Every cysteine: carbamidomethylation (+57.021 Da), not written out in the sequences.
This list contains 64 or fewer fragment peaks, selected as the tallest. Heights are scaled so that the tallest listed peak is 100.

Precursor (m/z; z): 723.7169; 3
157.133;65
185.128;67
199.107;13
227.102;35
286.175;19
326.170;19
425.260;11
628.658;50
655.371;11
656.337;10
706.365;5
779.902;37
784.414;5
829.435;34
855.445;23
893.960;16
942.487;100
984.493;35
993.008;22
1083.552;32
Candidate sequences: {"ALTPEVFAEKVEAEMVHLR": 0.99}
Matched intensity: 98%; Bonds covered: 12 of 18; Protein's organism: Pseudomonas putida; Measured neutral mass: 2168.129 Da; Order not shown by the fragments: A1-L2, E5-V6, E9-K10, M15-V16, H17-R19
Fragment matches:
157.133;65 a2
185.128;67 b2
199.107;13 internal TP
227.102;35 internal PE
286.175;19 b3
326.170;19 internal PEV
425.260;11 y3
628.658;50 y16+++
655.371;11 y5
656.337;10 none
706.365;5 y12++
779.902;37 y13++
784.414;5 y6
829.435;34 b8
855.445;23 y7
893.960;16 y15++
942.487;100 y16++
984.493;35 y8
993.008;22 y17++
1083.552;32 y9

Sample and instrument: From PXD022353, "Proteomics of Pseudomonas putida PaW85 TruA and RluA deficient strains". The sample originates from Pseudomonas putida KT2440. Experimental condition: strain: PaW85 (KT2440 isogenic); material: whole cells; genotype: wild type; medium: M9 glucose + casamino acids; time: mid-log phase. Proteolysis was carried out with trypsin. The instrument used was LTQ Orbitrap XL.